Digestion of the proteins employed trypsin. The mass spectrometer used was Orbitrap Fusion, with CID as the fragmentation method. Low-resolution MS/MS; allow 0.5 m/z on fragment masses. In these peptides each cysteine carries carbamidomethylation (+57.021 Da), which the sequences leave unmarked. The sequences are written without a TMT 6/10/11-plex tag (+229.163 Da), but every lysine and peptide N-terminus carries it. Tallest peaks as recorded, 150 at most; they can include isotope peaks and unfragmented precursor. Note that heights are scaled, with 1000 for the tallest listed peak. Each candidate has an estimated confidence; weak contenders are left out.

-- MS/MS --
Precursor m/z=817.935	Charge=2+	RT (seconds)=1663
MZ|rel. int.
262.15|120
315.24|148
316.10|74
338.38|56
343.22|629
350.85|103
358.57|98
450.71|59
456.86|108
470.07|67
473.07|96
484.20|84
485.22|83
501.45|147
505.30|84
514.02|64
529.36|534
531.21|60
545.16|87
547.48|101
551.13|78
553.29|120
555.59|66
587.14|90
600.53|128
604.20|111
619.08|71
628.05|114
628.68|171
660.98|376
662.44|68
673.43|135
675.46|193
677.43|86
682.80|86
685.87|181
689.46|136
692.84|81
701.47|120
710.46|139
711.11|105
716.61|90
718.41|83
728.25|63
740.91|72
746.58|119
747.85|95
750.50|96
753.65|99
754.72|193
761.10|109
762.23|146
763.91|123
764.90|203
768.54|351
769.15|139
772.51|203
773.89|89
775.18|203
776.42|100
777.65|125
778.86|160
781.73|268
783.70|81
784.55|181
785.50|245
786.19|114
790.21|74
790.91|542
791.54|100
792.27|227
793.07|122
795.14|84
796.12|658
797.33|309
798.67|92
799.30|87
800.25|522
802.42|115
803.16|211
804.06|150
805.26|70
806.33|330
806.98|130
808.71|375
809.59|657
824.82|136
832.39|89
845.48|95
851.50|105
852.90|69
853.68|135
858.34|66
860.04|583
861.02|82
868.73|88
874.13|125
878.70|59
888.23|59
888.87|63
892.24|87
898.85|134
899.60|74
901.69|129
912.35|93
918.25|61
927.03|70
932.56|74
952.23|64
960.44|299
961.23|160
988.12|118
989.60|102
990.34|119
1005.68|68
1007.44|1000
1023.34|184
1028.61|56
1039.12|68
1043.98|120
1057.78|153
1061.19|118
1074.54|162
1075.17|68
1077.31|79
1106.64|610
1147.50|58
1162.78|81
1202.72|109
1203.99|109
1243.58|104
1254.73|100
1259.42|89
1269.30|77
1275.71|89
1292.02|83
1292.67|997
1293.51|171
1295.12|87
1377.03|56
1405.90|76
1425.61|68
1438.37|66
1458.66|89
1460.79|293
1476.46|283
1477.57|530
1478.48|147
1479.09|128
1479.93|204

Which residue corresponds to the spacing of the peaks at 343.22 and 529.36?
Spacing 186.14 -> tryptophan (W), residue mass 186.08.

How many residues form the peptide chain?
Its length is 13 residues.

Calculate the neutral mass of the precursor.
1633.855 Da. Working: subtract the proton mass 1.00728 from the m/z, then multiply by 2.

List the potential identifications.
IWVFGGANQSGNR (99%)

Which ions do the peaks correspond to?
| m/z | ion |
|---|---|
| 315.24 | a1 |
| 338.38 | y6(2+) |
| 343.22 | b1 |
| 501.45 | a2 |
| 529.36 | b2 |
| 675.46 | y6 |
| 728.25 | y7-18 |
| 803.16 | y8 |
| 808.71 | parent-18(2+) |
| 832.39 | b5 |
| 860.04 | y9 |
| 861.02 | y9 isotope |
| 932.56 | a7 |
| 960.44 | b7 |
| 1007.44 | y10 |
| 1074.54 | b8 |
| 1106.64 | y11 |
| 1202.72 | b9 |
| 1292.67 | y12 |
| 1293.51 | y12 isotope |
| 1460.79 | b12 |

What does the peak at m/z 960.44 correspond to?
The peak at m/z 960.44 is assigned to b7, which represents the first 7 residues (IWVFGGA), charge 1+.

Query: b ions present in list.
b1, b2, b5, b7, b8, b9 and b12.